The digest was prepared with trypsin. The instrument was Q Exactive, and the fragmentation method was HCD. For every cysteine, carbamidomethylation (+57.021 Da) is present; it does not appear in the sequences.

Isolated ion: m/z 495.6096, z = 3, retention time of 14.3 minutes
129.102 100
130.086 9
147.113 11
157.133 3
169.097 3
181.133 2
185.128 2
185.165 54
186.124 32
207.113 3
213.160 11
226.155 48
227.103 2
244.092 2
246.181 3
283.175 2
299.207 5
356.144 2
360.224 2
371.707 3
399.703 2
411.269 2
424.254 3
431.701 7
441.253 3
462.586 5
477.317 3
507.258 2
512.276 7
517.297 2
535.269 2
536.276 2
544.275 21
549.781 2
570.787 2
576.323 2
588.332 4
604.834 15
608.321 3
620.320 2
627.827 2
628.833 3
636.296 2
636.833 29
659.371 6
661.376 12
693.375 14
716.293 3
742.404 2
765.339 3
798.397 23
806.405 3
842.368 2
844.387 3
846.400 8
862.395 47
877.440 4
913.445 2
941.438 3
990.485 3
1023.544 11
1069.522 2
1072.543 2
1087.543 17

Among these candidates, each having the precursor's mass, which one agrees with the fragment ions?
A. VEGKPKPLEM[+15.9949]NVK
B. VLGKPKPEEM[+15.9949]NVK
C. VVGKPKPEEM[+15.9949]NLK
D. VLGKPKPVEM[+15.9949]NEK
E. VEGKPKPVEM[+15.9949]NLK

B - VLGKPKPEEM[+15.9949]NVK. A count of matched b and y ions gives 7 for A, 16 for B, 2 for C, 11 for D and 2 for E.

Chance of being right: 0.99
Peak identities:
y1-H2O: 129.102
y1-NH3: 130.086
y1: 147.113
a2: 185.165
int GK: 186.124
b2: 213.160
int KP: 226.155
int PE: 227.103
y2: 246.181
int GKP: 283.175
int LGK: 299.207
int PEE: 356.144
y3: 360.224
y7-CH4SO++: 399.703
int GKPK: 411.269
y7++: 431.701
y12+++: 462.586
b5-H2O: 477.317
y4: 507.258
y9-CH4SO++: 512.276
y9-H2O++: 535.269
y9++: 544.275
y10-CH4SO++: 576.323
y11-CH4SO++: 604.834
y10++: 608.321
b11++: 620.320
y11-H2O++: 627.827
y5: 636.296
y11++: 636.833
y12-CH4SO++: 661.376
y12++: 693.375
int PEEM[+15.9949]NV: 716.293
y6: 765.339
y7-CH4SO: 798.397
y7-H2O: 844.387
y7: 862.395
y8: 990.485
y9-CH4SO: 1023.544
y9: 1087.543